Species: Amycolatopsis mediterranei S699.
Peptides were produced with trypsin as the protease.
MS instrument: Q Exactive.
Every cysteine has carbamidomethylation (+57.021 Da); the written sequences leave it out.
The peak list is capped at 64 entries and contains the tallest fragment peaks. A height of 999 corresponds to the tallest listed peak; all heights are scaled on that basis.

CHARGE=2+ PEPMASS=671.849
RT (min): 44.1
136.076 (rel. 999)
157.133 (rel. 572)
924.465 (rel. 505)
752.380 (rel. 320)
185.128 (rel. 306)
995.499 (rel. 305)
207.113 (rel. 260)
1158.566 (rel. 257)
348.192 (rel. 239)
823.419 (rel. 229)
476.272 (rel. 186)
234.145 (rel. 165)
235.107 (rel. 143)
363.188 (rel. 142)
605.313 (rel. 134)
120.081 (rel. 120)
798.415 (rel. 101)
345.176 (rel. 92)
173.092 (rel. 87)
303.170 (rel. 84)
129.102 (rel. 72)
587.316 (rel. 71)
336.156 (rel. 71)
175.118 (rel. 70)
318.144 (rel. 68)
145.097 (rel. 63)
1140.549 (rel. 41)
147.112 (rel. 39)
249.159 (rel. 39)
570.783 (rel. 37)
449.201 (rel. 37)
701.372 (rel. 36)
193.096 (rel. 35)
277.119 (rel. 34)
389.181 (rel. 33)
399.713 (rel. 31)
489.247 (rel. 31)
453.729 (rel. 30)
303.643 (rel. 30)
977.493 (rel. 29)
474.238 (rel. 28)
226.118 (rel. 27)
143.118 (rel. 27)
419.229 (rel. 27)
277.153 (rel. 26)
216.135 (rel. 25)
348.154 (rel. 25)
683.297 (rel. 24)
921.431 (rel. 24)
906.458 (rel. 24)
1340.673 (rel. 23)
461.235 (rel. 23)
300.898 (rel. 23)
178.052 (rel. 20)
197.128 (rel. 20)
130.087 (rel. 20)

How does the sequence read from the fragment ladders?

Converting the precursor at m/z 671.849 (2+) to neutral mass gives 1341.683 Da.

y ladder (C-terminus first), start = water + proton (19.018):
y1 147.112: +128.094 = K
y2 234.145: +87.033 = S
y3 363.188: +129.043 = E
y4 476.272: +113.084 = L/I
y5 605.313: +129.041 = E
y6 752.380: +147.067 = F
y7 823.419: +71.039 = A
y8 924.465: +101.046 = T
y9 995.499: +71.034 = A
y10 1158.566: +163.067 = Y
Step from the last y ion to MH+: 184.12 = maybe A + L/I; order not shown

For the b series, read from the N-terminus and start from a proton (1.007):
b2 185.128: +184.121 = maybe A + L/I; order not shown
b3 348.192: +163.064 = Y
b4 419.229: +71.037 = A

From these steps alone: {184.121}YATAFELESK. Read L as L or I.

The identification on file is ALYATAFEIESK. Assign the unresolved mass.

Gap 184.121 -> AL (184.121)
Calculated mass 1341.682 Da; observed 1341.683 Da.

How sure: confident
Peak labels:
147.112  y1
234.145  y2
363.188  y3
476.272  y4
605.313  y5
752.380  y6
823.419  y7
924.465  y8
995.499  y9
1158.566  y10
185.128  b2
348.192  b3
419.229  b4
129.102  y1-H2O
130.087  y1-NH3
216.135  y2-H2O
345.176  y3-H2O
906.458  y8-H2O
453.729  y8-H2O^2
977.493  y9-H2O
489.247  y9-H2O^2
1140.549  y10-H2O
570.783  y10-H2O^2
157.133  a2
145.097  int. AT-CO
173.092  int. AT
207.113  int. YA-CO
235.107  int. YA
249.159  int. LY-CO
277.119  int. FE
277.153  int. LY
318.144  int. YAT-H2O
336.156  int. YAT
348.154  int. AFE
449.201  int. TAFE
120.081  imm F
136.076  imm Y